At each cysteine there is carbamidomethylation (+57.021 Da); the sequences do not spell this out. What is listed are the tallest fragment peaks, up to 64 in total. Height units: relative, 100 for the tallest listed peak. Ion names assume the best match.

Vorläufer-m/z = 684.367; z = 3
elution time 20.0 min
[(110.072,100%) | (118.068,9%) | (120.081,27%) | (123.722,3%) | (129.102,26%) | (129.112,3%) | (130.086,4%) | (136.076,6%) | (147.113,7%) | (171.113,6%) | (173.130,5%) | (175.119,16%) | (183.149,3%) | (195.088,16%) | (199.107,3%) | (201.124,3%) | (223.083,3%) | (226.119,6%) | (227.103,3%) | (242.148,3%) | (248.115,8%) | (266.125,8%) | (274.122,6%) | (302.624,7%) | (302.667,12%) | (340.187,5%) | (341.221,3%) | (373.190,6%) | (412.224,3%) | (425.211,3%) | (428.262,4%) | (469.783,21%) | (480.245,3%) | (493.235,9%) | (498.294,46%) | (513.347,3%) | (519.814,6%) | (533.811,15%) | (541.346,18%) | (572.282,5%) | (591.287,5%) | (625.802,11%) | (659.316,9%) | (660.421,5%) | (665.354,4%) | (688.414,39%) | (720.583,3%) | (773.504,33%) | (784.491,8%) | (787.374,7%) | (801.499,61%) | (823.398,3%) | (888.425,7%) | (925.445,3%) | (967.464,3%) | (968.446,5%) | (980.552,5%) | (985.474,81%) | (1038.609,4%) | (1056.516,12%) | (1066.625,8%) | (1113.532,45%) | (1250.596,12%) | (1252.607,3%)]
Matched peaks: [(110.072, "immonium H"), (985.474, "y8+"), (801.499, "b7+"), (498.294, "b9++"), (1113.532, "y10+"), (688.414, "b6+"), (773.504, "a7+"), (120.081, "immonium F"), (469.783, "b8++"), (541.346, "b5+"), (195.088, "HG internal"), (175.119, "y1+"), (533.811, "b10++"), (1056.516, "y9+"), (1250.596, "y11+"), (625.802, "y11++"), (493.235, "y8++"), (659.316, "y5+"), (266.125, "HGA internal"), (1066.625, "b10+"), (888.425, "y7+"), (787.374, "y6+"), (136.076, "immonium Y"), (226.119, "GAP internal"), (171.113, "PT-CO internal"), (660.421, "a6+"), (968.446, "y8-NH3+"), (572.282, "y4+"), (428.262, "b4+"), (513.347, "a5+"), (199.107, "PT internal"), (425.211, "y3+"), (967.464, "y8-H2O+"), (129.112, "a1+")]
Candidate: RGTIIFIHGAPTQSFSYR (prob. 99%)
Modified residues: none; Share of listed intensity explained: 80%; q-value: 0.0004; Organism: Brachypodium distachyon

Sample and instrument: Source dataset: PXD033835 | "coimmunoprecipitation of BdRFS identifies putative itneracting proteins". This sample is of Brachypodium distachyon origin. Conditions of this sample: material: leaf; health: healthy; extract: co-immunoprecipitation eluate, in-gel trypsin digest. Peptides were generated by digestion with trypsin. Measured on Q Exactive HF (HCD).